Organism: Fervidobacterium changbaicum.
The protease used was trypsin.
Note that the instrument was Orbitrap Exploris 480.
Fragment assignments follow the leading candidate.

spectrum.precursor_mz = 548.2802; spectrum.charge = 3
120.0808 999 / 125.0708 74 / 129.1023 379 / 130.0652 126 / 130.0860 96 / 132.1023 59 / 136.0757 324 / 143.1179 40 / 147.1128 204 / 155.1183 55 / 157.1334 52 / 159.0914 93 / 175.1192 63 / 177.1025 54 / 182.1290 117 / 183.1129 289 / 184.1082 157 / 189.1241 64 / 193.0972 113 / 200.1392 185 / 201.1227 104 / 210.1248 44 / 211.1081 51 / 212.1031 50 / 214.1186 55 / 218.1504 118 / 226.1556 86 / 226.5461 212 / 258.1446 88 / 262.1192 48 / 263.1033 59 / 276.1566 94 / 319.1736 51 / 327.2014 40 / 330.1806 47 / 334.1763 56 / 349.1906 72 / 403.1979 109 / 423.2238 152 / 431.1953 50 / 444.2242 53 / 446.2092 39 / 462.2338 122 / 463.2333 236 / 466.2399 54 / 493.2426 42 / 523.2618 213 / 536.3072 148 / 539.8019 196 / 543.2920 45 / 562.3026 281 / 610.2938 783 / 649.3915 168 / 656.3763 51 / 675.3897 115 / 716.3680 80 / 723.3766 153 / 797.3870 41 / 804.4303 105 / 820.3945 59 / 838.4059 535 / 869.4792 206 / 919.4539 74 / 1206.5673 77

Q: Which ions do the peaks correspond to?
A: 147.1128 is y1+ +K, 218.1504 is y2+ +A, 349.1906 is y3+ +M, 463.2333 is y4+ +N, 562.3026 is y5+ +V, 675.3897 is y6+ +L, 804.4303 is y7+ +E, 919.4539 is y8+ +D, 716.3680 is y12++, 212.1031 is b2+ +NP, 129.1023 is y1-H2O+, 130.0860 is y1-NH3+, 200.1392 is y2-H2O+, 201.1227 is y2-NH3+, 446.2092 is y4-NH3+, 210.1248 is b4-H2O++, 184.1082 is a2+, 327.2014 is int(PKT), 159.0914 is immonium W

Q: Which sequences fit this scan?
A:
1. NPPKTWDELVNMAK (99%)

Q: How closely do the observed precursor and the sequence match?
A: Theory gives m/z 548.2801; the error is then +0.2 ppm.

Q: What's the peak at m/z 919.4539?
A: The ion y8+ accounts for m/z 919.4539: the last 8 residues (DELVNMAK), charge 1+.

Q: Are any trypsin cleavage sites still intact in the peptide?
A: It contains 1, located after K4.